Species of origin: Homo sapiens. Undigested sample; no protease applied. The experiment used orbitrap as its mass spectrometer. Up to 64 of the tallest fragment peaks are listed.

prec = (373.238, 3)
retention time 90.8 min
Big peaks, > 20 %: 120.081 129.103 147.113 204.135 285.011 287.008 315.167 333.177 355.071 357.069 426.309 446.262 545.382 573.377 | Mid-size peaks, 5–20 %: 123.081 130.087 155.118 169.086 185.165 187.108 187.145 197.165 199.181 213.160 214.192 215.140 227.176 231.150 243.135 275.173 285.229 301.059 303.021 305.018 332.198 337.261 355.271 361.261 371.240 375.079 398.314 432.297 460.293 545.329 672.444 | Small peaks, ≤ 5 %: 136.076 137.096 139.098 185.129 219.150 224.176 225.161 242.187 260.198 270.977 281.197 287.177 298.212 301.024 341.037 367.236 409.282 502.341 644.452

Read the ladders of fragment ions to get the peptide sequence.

Converting the precursor at m/z 373.238 (3+) to neutral mass gives 1116.692 Da.

Starting from water plus a proton (19.018), the y series reads from the C-terminus:
y1 147.113: +128.095 = K
y2 204.135: +57.022 = G
y3 333.177: +129.042 = E
y4 446.262: +113.085 = L/I
y5 545.329: +99.067 = V
What remains between the final y ion and the whole peptide (MH+)? 572.37 = a gap, left open

The b series goes from the N-terminus, and its starting value is a proton (1.007):
b2 242.187: +241.180 = tentatively K + L/I, order unknown
b3 355.271: +113.084 = L/I
b4 426.309: +71.038 = A
b5 573.377: +147.068 = F
b6 672.444: +99.067 = V

From these steps alone: [241.180]LAFVLEGK. L stands for leucine or isoleucine, which have the same mass.

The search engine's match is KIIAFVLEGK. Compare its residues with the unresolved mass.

Gap 241.180 -> KI (241.179)
Whole peptide: calculated 1116.691 Da, measured 1116.692.

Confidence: confident
Ion assignments: y1 147.113; y2 204.135; y3 333.177; y4 446.262; y5 545.329; b2 242.187; b3 355.271; b4 426.309; b5 573.377; b6 672.444; y1-H2O 129.103; y1-NH3 130.087; y2-NH3 187.108; y3-H2O 315.167; b2-H2O 224.176; b2-NH3 225.161; b3-H2O 337.261; b4-NH3 409.282; a2 214.192; a4 398.314; a5 545.382; a6 644.452; p-H2O+++ 367.236; internal-IA 185.129; internal-VL-CO 185.165; internal-II-CO 199.181; internal-VL 213.160; internal-LE-CO 215.140; internal-II 227.176; internal-LE 243.135; internal-IIA 298.212; internal-IAF 332.198; imm F 120.081